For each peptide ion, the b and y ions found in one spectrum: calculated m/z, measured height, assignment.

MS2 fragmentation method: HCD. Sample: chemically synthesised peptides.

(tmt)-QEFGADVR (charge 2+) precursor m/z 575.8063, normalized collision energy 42
175.119=29.0 "y1", 274.187=100.0 "y2", 358.229=12.0 "b1", 487.271=16.0 "b2", 634.340=3.0 "b3"
664.341=4.0 "y6", 691.361=8.0 "b4", 762.398=5.0 "b5", 793.384=2.0 "y7", 877.425=23.0 "b6"

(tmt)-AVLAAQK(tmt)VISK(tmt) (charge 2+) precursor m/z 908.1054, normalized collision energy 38
301.207=84.0 "b1", 376.276=40.0 "y1", 400.276=100.0 "b2", 463.308=62.0 "y2", 513.360=81.0 "b3"
516.863=10.0 "y5^2", 570.879=24.0 "b7^2", 576.392=40.0 "y3", 580.892=12.0 "y6^2", 584.397=69.0 "b4"
616.411=10.0 "y7^2", 620.413=33.0 "b8^2", 651.929=15.0 "y8^2", 655.434=35.0 "b5", 675.460=29.0 "y4"
676.955=20.0 "b9^2", 708.471=13.0 "y9^2", 758.005=21.0 "y10^2", 783.493=26.0 "b6", 1032.718=20.0 "y5"
1140.750=30.0 "b7", 1160.777=19.0 "y6", 1231.814=30.0 "y7", 1239.819=25.0 "b8", 1302.851=27.0 "y8"
1352.903=17.0 "b9", 1415.935=18.0 "y9", 1439.935=5.0 "b10", 1515.003=7.0 "y10"

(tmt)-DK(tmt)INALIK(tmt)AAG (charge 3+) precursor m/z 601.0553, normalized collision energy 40
147.076=2.0 "y2", 345.197=35.0 "b1", 351.731=30.0 "b2^2", 408.273=15.0 "b3^2", 465.295=85.0 "b4^2"
500.813=95.0 "b5^2", 557.355=100.0 "b6^2", 575.371=50.0 "y4", 613.897=36.0 "b7^2", 688.456=37.0 "y5"
702.455=6.0 "b2", 728.984=22.0 "y10^2", 801.540=15.0 "y6", 872.577=12.0 "y7", 929.582=10.0 "b4"
986.620=13.0 "y8", 1000.619=15.0 "b5", 1099.704=4.0 "y9", 1113.703=15.0 "b6", 1226.787=7.0 "b7"

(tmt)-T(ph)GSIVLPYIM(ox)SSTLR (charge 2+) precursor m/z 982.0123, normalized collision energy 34
175.119=62.0 "y1", 288.203=16.0 "y2", 389.251=9.0 "y3", 411.184=84.0 "b1", 468.206=10.0 "b2"
476.283=26.0 "y4", 555.238=27.0 "b3", 563.315=22.0 "y5", 668.322=29.0 "b4", 767.390=81.0 "b5"
823.434=7.0 "y7", 880.474=100.0 "b6", 1083.550=69.0 "y9", 1140.590=10.0 "b8", 1196.634=24.0 "y10"
1295.703=19.0 "y11", 1408.787=6.0 "y12", 1552.840=19.0 "y14"

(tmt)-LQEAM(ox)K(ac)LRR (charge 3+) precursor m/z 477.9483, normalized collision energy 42
166.114=3.0 "y2^2", 175.119=100.0 "y1", 222.656=6.0 "y3^2", 307.708=18.0 "y4^2", 331.220=4.0 "y2"
343.254=60.0 "b1", 416.745=3.0 "y6^2", 444.304=6.0 "y3", 471.313=75.0 "b2", 600.355=63.0 "b3"
614.410=3.0 "y4", 671.393=16.0 "b4"

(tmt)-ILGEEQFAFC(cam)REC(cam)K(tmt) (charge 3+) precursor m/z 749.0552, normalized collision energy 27
343.254=92.0 "b1", 376.276=22.0 "y1", 411.229=8.0 "y4^2", 456.338=44.0 "b2", 513.360=6.0 "b3"
536.306=21.0 "y2", 564.778=5.0 "y6^2", 600.297=9.0 "y7^2", 642.402=22.0 "b4", 665.349=26.0 "y3"
673.831=14.0 "y8^2", 737.860=59.0 "y9^2", 771.445=29.0 "b5", 790.908=15.0 "b11^2", 802.382=36.0 "y10^2"
855.430=12.0 "b12^2", 866.903=9.0 "y11^2", 895.414=57.0 "y12^2", 899.504=19.0 "b6", 951.956=100.0 "y13^2"
1117.609=14.0 "b8"

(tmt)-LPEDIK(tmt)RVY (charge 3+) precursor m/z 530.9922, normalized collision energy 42
182.081=6.0 "y1", 281.150=3.0 "y2", 343.254=100.0 "b1", 397.758=3.0 "y4^2", 437.251=5.0 "y3"
440.307=3.0 "b2", 454.300=75.0 "y5^2", 511.813=22.0 "y6^2", 569.350=23.0 "b3", 576.335=5.0 "y7^2"
577.863=22.0 "b6^2", 624.861=91.0 "y8^2", 684.377=88.0 "b4", 794.509=1.0 "y4", 797.461=6.0 "b5"
907.593=4.0 "y5", 1022.620=4.0 "y6", 1151.662=3.0 "y7", 1248.715=11.0 "y8"

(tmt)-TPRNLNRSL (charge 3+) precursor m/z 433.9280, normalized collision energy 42
132.102=13.0 "y1", 219.134=10.0 "y2", 292.690=24.0 "b3^2", 331.218=100.0 "b1", 349.711=23.0 "b4^2"
375.235=9.0 "y3", 406.253=11.0 "b5^2", 463.274=30.0 "b6^2", 485.283=14.0 "y8^2", 489.278=37.0 "y4"
584.372=3.0 "b3", 602.362=14.0 "y5", 716.405=16.0 "y6", 925.542=2.0 "b6"

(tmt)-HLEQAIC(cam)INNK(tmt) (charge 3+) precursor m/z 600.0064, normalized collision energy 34
302.684=1.0 "y3^2", 305.182=6.0 "b3^2", 367.229=10.0 "b1", 369.211=100.0 "b4^2", 376.276=21.0 "y1"
404.729=100.0 "b5^2", 439.242=4.0 "y5^2", 461.271=11.0 "b6^2", 480.313=8.0 "b2", 490.319=30.0 "y2"
495.784=23.0 "y6^2", 541.287=6.0 "b7^2", 604.362=73.0 "y3", 609.356=22.0 "b3", 717.446=29.0 "y4"
737.414=17.0 "b4", 808.451=47.0 "b5", 877.476=37.0 "y5", 921.536=26.0 "b6", 990.560=10.0 "y6"
1061.598=1.0 "y7", 1081.566=7.0 "b7"